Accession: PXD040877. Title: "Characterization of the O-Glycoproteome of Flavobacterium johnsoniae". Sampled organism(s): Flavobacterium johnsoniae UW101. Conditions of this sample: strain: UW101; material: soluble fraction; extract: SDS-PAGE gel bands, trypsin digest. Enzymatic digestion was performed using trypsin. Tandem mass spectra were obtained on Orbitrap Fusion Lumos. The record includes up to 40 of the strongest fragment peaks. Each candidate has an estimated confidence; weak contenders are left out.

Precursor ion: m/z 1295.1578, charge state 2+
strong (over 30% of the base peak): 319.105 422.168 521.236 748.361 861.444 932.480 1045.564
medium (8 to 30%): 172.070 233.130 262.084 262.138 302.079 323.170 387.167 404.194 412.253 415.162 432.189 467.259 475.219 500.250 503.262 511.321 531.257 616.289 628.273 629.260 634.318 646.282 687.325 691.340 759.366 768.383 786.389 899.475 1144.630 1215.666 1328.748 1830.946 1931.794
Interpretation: GNM(+15.99)IVDIGGGTTEIAVIALGGIVC(+57.02)DK
How sure: 0.99
Lower-ranked matches: n/a
Modifications: oxidation on M3 and carbamidomethylation on C24
Elemental formula: C110H189N29O38S2
Theoretical neutral mass: 2588.3190 Da
Explained intensity: 85%
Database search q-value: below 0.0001
Protein match: Cell shape-determining protein MreB (mreB, A5FJX8)
Protein positions: 149-174
Residues whose order the peaks leave open: G1-N2, G8-E13, D25-K26
Marked peaks:
* 172.070 = b2
* 262.084 = int. NM(+15.99)
* 262.138 = y2
* 302.079 = b3-NH3
* 319.105 = b3
* 404.194 = a4
* 415.162 = b4-NH3
* 422.168 = y3
* 432.189 = b4
* 467.259 = b5-CH4SO
* 475.219 = int. M(+15.99)IVD
* 503.262 = a5
* 521.236 = y4
* 531.257 = b5
* 628.273 = b6-H2O
* 629.260 = b6-NH3
* 634.318 = y5
* 646.282 = b6
* 691.340 = y6
* 748.361 = y7
* 759.366 = b7
* 861.444 = y8
* 932.480 = y9
* 1045.564 = y10
* 1144.630 = y11
* 1215.666 = y12
* 1328.748 = y13
* 1830.946 = y19